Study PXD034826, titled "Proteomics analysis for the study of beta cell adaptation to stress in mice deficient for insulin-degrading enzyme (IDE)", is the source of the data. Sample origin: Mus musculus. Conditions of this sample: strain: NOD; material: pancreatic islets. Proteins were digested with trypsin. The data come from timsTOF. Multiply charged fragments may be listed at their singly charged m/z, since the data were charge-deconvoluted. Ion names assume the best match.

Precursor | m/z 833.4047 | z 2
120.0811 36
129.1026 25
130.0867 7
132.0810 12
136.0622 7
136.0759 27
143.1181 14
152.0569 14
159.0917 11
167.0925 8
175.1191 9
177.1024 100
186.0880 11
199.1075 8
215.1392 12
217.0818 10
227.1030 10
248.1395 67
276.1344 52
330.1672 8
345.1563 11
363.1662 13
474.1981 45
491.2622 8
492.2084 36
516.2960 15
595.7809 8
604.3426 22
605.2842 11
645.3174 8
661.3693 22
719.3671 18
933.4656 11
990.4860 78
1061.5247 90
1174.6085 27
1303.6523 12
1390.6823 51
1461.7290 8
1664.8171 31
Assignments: y1 175.1191; y5 491.2622; y6 604.3426; y7 719.3671; y9 933.4656; y10 990.4860; y11 1061.5247; y12 1174.6085; y13 1303.6523; y14 1390.6823; y15 1461.7290; b2 276.1344; b3 363.1662; b4 492.2084; b3-H2O 345.1563; b4-H2O 474.1981; a1 177.1024; a2 248.1395; SE internal 217.0818; SEI internal 330.1672; imm(F) 120.0811
Candidate peptides:
#1 (cam)-FASEIAGVDDLGTTGR | probable
Modified residues: carbamidomethylation on the N-terminus
Molecular formula: C70H112N20O27
Monoisotopic mass: 1664.8006 Da
Error: -3.4 ppm
Matched intensity: 73%
Organism: Mus musculus
Order not shown by the fragments: V8-D9, G12-G15